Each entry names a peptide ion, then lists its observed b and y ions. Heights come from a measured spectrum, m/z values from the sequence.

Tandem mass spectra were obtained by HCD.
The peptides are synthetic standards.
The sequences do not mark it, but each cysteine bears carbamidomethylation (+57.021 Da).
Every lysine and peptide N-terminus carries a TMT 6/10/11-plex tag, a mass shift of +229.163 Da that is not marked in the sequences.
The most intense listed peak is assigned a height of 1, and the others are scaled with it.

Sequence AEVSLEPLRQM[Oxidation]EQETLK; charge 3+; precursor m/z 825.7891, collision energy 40
301.207=0.50 "b1"
376.276=0.85 "y1"
430.250=1.00 "b2"
489.360=0.34 "y2"
529.318=0.44 "b3"
590.407=0.33 "y3"
612.861=0.13 "b9^2+"
616.350=0.64 "b4"
676.890=0.02 "b10^2+"
719.450=0.18 "y4"
729.434=0.44 "b5"
760.919=0.02 "y10^2+"
809.445=0.02 "y11^2+"
847.509=0.18 "y5"
858.477=0.97 "b6"
955.530=0.06 "b7"
976.551=0.13 "y6"
1068.614=0.10 "b8"
1088.080=0.02 "y16^2+"

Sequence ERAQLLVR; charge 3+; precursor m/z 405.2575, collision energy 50
175.119=1.00 "y1"
258.161=0.20 "b2^2+"
274.187=0.15 "y2"
293.679=0.05 "b3^2+"
357.708=0.13 "b4^2+"
359.213=0.26 "b1"
387.271=0.15 "y3"
500.355=0.07 "y4"
515.314=0.02 "b2"
586.351=0.14 "b3"
628.414=0.02 "y5"
699.451=0.03 "y6"
714.410=0.03 "b4"

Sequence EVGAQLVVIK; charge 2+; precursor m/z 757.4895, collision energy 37
359.213=1.00 "b1"
376.276=0.89 "y1"
458.281=0.45 "b2"
489.360=0.74 "y2"
515.303=0.39 "b3"
586.340=0.45 "b4"
588.428=0.63 "y3"
687.497=0.39 "y4"
714.398=1.00 "b5"
800.581=0.24 "y5"
827.482=0.90 "b6"
926.551=0.84 "b7"
928.639=0.15 "y6"
999.676=0.09 "y7"
1025.619=0.51 "b8"
1056.698=0.26 "y8"
1138.703=0.19 "b9"
1155.766=0.18 "y9"

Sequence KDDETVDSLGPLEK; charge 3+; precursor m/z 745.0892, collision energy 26
294.218=0.01 "b1^2+"
351.731=0.14 "b2^2+"
358.231=0.33 "y4^2+"
376.276=0.26 "y1"
386.742=0.17 "y5^2+"
409.245=0.28 "b3^2+"
443.284=0.03 "y6^2+"
473.766=0.09 "b4^2+"
486.800=0.02 "y7^2+"
505.318=0.23 "y2"
524.290=0.10 "b5^2+"
573.824=0.22 "b6^2+"
618.402=0.09 "y3"
631.337=0.80 "b7^2+"
674.853=0.55 "b8^2+"
715.455=0.62 "y4"
731.396=0.82 "b9^2+"
759.906=1.00 "b10^2+"
772.477=0.89 "y5"
808.433=0.03 "b11^2+"
817.482=0.02 "b3"
864.975=0.08 "b12^2+"
885.561=0.10 "y6"
929.496=0.10 "b13^2+"
946.525=0.01 "b4"
972.593=0.24 "y7"
1047.572=0.01 "b5"
1087.620=0.11 "y8"
1146.641=0.03 "b6"
1186.688=0.02 "y9"
1261.668=0.05 "b7"
1287.736=0.02 "y10"
1348.700=0.04 "b8"
1416.778=0.05 "y11"
1461.784=0.07 "b9"
1518.805=0.09 "b10"

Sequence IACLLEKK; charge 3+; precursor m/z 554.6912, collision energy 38
343.254=0.61 "b1"
367.270=0.34 "y2^2+"
376.276=0.40 "y1"
414.291=0.57 "b2"
431.792=0.15 "y3^2+"
488.334=0.14 "y4^2+"
544.876=0.15 "y5^2+"
574.322=0.24 "b3"
624.891=0.29 "y6^2+"
643.899=0.14 "b7^2+"
660.410=1.00 "y7^2+"
687.406=0.20 "b4"
733.534=0.10 "y2"
800.490=0.09 "b5"
862.576=0.10 "y3"
929.533=0.11 "b6"
975.660=0.07 "y4"

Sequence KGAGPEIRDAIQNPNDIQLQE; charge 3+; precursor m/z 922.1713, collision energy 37
148.060=0.02 "y1"
276.119=0.14 "y2"
358.247=0.02 "b3^2+"
386.758=0.04 "b4^2+"
389.203=0.06 "y3"
499.805=0.06 "b6^2+"
517.262=0.02 "y4"
556.347=0.04 "b7^2+"
587.428=0.10 "b1"
634.398=0.04 "b8^2+"
644.450=0.02 "b2"
691.911=0.21 "b9^2+"
715.487=0.04 "b3"
727.430=0.11 "b10^2+"
772.508=0.02 "b4"
783.972=0.14 "b11^2+"
848.001=0.25 "b12^2+"
905.023=0.52 "b13^2+"
953.549=0.02 "b14^2+"
998.604=0.07 "b6"
1010.571=0.10 "b15^2+"
1068.084=1.00 "b16^2+"
1124.626=0.14 "b17^2+"
1188.655=0.21 "b18^2+"
1245.198=0.02 "b19^2+"
1382.816=0.01 "b9"

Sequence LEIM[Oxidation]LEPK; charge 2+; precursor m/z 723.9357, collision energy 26
343.254=0.23 "b1"
376.276=0.05 "y1"
472.297=0.32 "b2"
473.328=1.00 "y2"
585.381=0.23 "b3"
602.371=0.14 "y3"
715.455=0.33 "y4"
732.416=0.10 "b4"
845.500=0.08 "b5"
862.491=0.11 "y5"
974.543=0.33 "b6"
975.575=0.24 "y6"
1104.617=0.07 "y7"

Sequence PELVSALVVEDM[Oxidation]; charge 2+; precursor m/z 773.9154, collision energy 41
166.053=0.79 "y1"
281.080=0.56 "y2"
410.123=0.08 "y3"
456.266=0.50 "b2"
509.191=0.04 "y4"
569.350=0.68 "b3"
668.418=0.42 "b4"
755.450=0.54 "b5"
826.487=1.00 "b6"
939.571=0.73 "b7"
1038.640=0.20 "b8"

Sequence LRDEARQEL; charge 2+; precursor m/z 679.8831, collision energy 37
132.102=0.12 "y1"
343.254=0.17 "b1"
372.216=0.03 "b4^2+"
389.203=0.05 "y3"
485.785=0.71 "b6^2+"
499.355=0.28 "b2"
508.760=0.07 "y8^2+"
549.815=0.23 "b7^2+"
614.382=0.84 "b3"
616.341=1.00 "y5"
743.425=0.49 "b4"
745.384=0.73 "y6"
814.462=0.13 "b5"
860.411=0.30 "y7"

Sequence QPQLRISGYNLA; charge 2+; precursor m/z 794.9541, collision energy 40
203.139=0.31 "y2"
317.182=0.04 "y3"
358.229=1.00 "b1"
483.308=0.05 "b6^2+"
526.824=0.10 "b7^2+"
555.335=0.20 "b8^2+"
583.340=0.11 "b3"
636.867=0.30 "b9^2+"
693.888=0.90 "b10^2+"
696.424=0.54 "b4"
750.430=0.10 "b11^2+"
852.525=0.08 "b5"
893.484=0.09 "y8"
1006.568=0.04 "y9"
1272.726=0.08 "b9"
1386.769=0.09 "b10"

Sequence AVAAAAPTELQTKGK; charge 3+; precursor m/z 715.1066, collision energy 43
301.207=1.00 "b1"
376.276=0.12 "y1"
395.781=0.04 "y3^2+"
400.276=0.57 "b2"
433.297=0.29 "y2"
446.305=0.07 "y4^2+"
471.313=0.54 "b3"
510.334=0.04 "y5^2+"
542.350=0.55 "b4"
566.876=0.08 "y6^2+"
613.387=0.56 "b5"
631.398=0.02 "y7^2+"
681.922=0.02 "y8^2+"
684.424=0.37 "b6"
730.448=0.10 "y9^2+"
765.966=0.03 "y10^2+"
790.555=0.07 "y3"
801.485=0.02 "y11^2+"
872.522=0.01 "y13^2+"
882.525=0.01 "b8"
891.603=0.08 "y4"
1011.567=0.03 "b9"
1019.661=0.04 "y5"
1132.745=0.03 "y6"
1261.788=0.01 "y7"
1459.888=0.02 "y9"